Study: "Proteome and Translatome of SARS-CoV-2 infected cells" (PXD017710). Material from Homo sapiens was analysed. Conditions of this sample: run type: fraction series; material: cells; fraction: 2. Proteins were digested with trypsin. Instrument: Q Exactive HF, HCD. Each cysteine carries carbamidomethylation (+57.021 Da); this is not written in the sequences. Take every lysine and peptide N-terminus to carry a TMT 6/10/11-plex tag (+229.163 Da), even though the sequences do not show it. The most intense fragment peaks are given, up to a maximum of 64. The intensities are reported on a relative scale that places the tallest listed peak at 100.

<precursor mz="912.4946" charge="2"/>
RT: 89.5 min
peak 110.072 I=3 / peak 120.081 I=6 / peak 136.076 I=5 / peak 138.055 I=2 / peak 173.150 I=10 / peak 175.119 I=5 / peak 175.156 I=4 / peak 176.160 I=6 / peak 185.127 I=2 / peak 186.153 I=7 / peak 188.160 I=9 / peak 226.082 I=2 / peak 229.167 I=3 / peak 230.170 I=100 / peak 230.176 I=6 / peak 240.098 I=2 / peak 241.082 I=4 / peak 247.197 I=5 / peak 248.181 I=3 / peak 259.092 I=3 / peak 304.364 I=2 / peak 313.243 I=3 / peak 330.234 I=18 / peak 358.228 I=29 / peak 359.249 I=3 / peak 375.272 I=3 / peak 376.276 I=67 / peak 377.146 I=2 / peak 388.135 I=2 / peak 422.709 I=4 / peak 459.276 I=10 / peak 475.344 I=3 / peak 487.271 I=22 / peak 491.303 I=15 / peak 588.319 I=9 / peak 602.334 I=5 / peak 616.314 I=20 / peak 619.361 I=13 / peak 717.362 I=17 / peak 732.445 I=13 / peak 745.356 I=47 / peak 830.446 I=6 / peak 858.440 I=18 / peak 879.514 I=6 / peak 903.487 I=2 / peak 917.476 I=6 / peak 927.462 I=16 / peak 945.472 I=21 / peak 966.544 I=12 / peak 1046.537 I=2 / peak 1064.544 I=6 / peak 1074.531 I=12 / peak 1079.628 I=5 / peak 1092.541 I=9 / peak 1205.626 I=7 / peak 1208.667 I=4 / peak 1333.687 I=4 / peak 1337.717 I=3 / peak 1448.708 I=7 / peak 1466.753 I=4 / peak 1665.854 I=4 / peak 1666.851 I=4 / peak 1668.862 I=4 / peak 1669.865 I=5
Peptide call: QEEELSFLQDK
How sure: very strong
Modified residues: only the fixed ones
Mass error: +1.5 ppm
Intensity explained: 83%
Cleavages seen: 10 of 10
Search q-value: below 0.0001
Order taken from the database: none
Assigned peaks: y1 376.276 | y2 491.303 | y3 619.361 | y4 732.445 | y5 879.514 | y6 966.544 | y7 1079.628 | y8 1208.667 | y9 1337.717 | y10 1466.753 | b1 358.228 | b2 487.271 | b3 616.314 | b4 745.356 | b5 858.440 | b6 945.472 | b7 1092.541 | b8 1205.626 | b9 1333.687 | b10 1448.708 | y1-NH3 359.249 | y3-NH3 602.334 | b6-H2O 927.462 | b7-H2O 1074.531 | a1 330.234 | a2 459.276 | a3 588.319 | a4 717.362 | a5 830.446 | a6 917.476 | a7 1064.544 | prec-H2O^2 903.487 | int EE-H2O 241.082 | int EE 259.092 | int EEE 388.135 | Imm-F 120.081 | whole tag 230.170